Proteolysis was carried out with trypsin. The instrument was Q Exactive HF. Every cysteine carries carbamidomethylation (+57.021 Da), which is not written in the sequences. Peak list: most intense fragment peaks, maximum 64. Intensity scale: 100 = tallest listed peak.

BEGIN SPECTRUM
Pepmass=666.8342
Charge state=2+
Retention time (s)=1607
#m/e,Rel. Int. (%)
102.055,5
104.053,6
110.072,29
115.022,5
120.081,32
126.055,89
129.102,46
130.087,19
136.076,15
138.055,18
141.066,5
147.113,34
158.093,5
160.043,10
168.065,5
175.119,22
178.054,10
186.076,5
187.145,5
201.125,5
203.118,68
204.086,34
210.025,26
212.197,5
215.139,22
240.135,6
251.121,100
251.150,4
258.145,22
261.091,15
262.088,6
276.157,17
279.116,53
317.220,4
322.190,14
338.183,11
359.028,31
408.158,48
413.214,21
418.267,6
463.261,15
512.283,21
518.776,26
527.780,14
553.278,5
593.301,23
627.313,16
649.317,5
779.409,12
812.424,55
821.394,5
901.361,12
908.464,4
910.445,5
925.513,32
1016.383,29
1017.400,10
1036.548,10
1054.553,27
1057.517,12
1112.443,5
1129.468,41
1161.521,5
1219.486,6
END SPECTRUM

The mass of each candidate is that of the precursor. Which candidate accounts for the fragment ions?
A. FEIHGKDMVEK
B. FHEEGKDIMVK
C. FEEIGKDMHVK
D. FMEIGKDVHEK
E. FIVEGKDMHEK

D - FMEIGKDVHEK.

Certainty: 0.99
Identified fragments:
102.055 E immonium
104.053 M immonium
110.072 H immonium
120.081 F immonium
129.102 y1-H2O
130.087 y1-NH3
147.113 y1
251.121 a2
258.145 y2-H2O
261.091 int(ME)
276.157 y2
279.116 b2
408.158 b3
413.214 y3
463.261 y8++
512.283 y4
518.776 y9-H2O++
527.780 y9++
593.301 y10++
627.313 y5
812.424 y7
821.394 b7
925.513 y8
1036.548 y9-H2O
1054.553 y9
1057.517 b9